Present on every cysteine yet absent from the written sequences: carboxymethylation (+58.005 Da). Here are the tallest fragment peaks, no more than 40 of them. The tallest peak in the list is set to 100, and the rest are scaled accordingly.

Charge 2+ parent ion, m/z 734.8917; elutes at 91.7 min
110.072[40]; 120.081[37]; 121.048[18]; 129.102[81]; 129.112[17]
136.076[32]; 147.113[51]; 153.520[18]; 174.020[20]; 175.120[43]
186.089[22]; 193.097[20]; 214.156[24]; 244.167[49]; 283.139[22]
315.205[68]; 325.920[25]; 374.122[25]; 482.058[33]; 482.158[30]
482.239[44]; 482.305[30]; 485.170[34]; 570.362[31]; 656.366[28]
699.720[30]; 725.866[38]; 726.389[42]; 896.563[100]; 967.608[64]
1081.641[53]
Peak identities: 147.113: y1, 244.167: y2, 315.205: y3, 570.362: y6, 896.563: y10, 967.608: y11, 1081.641: y12, 129.102: y1-H2O, 482.305: y5-NH3, 485.170: b6-NH3, 726.389: p-NH3(2+), 186.089: internal AN
Match: SGDGANAGGLVAAIAPK
How sure: good
Modifications: none | Molecular formula: C62H105N19O22 | Theoretical neutral mass: 1467.7682 Da | Error: +0.5 ppm | Taxon: Homo sapiens | Observed mass: 1467.769 Da

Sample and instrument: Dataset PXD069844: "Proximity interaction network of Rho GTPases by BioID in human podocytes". Sample organism: Homo sapiens. Experimental condition: material: immortalized podocytes, streptavidin pulldown; treatment: BioID bait Cdc42; genotype: wild type. The proteins underwent trypsin digestion. Run on Orbitrap Fusion.